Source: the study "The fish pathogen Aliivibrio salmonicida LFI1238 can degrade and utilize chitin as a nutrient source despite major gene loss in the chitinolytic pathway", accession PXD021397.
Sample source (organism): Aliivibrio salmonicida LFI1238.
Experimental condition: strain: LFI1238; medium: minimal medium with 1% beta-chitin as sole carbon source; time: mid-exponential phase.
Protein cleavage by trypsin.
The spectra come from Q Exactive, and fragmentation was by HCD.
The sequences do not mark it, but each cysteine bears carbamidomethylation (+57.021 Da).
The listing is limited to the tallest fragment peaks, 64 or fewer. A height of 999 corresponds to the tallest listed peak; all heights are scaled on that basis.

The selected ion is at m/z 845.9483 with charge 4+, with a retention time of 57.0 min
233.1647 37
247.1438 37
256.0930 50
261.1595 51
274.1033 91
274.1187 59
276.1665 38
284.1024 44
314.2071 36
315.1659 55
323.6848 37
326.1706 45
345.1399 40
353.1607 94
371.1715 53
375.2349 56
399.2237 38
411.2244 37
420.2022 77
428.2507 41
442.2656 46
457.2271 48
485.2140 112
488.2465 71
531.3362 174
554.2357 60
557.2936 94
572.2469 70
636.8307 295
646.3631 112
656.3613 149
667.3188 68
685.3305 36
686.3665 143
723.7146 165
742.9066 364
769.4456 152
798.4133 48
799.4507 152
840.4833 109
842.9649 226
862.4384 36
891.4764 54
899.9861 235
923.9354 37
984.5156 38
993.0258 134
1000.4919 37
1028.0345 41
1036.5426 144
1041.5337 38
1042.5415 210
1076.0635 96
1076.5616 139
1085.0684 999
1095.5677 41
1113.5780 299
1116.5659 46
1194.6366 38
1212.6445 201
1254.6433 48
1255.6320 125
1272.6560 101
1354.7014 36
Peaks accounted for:
y3 375.2349
y4 531.3362
y5 646.3631
y5++ 323.6848
y7 862.4384
y11 1272.6560
y11++ 636.8307
y12++ 686.3665
y13++ 742.9066
y14++ 799.4507
y15++ 842.9649
y16++ 899.9861
y17++ 993.0258
y18++ 1036.5426
y19++ 1085.0684
y19+++ 723.7146
b4 442.2656
b5 557.2936
b6 656.3613
b7 769.4456
b8 840.4833
b10 1042.5415
b11 1113.5780
b12 1212.6445
y11-H2O 1254.6433
y11-NH3 1255.6320
y12-NH3 1354.7014
y16-NH3++ 891.4764
y17-NH3++ 984.5156
y18-NH3++ 1028.0345
y19-H2O++ 1076.0635
y19-NH3++ 1076.5616
b11-H2O 1095.5677
b12-H2O 1194.6366
int ASD-H2O 256.0930
int ASD 274.1033
int SW 274.1187
int SII 314.2071
int NSI 315.1659
int ASDA 345.1399
int PSW-H2O 353.1607
int PSW 371.1715
int DVLA 399.2237
int PLAE 411.2244
int NSII 428.2507
int IEDV 457.2271
int PSWN 485.2140
int PSWNS 572.2469
int PSWNSI 685.3305
Proposed sequence: AKIEDVLASDAVPSWNSIIVPLAETDDRLSR
Probability: 0.99
Could also be: none
PTMs: none
Theoretical neutral mass: 3379.7623 Da
Error: +0.5 ppm
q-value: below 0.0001
Source protein: oligopeptidase A (prlC, B6EP81)
Neutral mass: 3379.764 Da
Order taken from the database: A1-E4, S9-D10, P21-E24, T25-D26, L29-R31